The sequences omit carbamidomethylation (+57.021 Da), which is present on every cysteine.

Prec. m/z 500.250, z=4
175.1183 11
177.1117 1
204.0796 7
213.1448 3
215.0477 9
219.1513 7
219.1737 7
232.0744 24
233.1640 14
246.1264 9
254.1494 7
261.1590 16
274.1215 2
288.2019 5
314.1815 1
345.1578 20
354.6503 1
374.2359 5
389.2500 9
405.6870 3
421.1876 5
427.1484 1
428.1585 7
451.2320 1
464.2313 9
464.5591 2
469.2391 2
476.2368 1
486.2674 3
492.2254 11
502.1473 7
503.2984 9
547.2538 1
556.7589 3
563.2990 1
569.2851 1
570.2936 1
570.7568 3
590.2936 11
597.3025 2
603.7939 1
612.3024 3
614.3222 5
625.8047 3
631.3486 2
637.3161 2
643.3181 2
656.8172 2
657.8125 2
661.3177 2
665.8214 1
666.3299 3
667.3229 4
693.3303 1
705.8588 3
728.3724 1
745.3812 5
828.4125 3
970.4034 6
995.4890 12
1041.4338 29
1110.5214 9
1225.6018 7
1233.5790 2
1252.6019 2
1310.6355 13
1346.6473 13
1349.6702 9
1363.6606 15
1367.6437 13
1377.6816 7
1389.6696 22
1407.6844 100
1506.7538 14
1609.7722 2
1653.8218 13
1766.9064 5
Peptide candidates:
1. ACLFVPSIDVLNQNTLR with a calcium ion in place of two protons (+37.947 Da); the site is not settled [90%]
Identified fragments:
- y1, 175.1183
- a2, 204.0796
- b2, 232.0744
- int LF-CO, 233.1640
- int CL-CO, 246.1264
- int LF, 261.1590
- int CL, 274.1215
- y2, 288.2019
- b3, 345.1578
- y3, 389.2500
- int CLF, 421.1876
- a4, 464.2313
- y4-NH3, 486.2674
- b4, 492.2254
- y9-NH3^2, 547.2538
- y10-NH3^2, 603.7939
- y10^2, 612.3024
- y5-NH3, 614.3222
- y5, 631.3486
- y6-NH3, 728.3724
- b9, 1041.4338
- y9, 1110.5214
- y11, 1310.6355
- y12-H2O, 1389.6696
- y12, 1407.6844
- y13, 1506.7538
- y14, 1653.8218
- y15, 1766.9064

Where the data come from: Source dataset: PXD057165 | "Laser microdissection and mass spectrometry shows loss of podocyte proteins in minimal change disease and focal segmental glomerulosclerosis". The biological source of the sample is Homo sapiens. Sample conditions: material: kidney glomeruli (laser-microdissected, FFPE biopsy); clinical group: membranous nephropathy. The digest was prepared with trypsin. Instrument of acquisition: Q Exactive.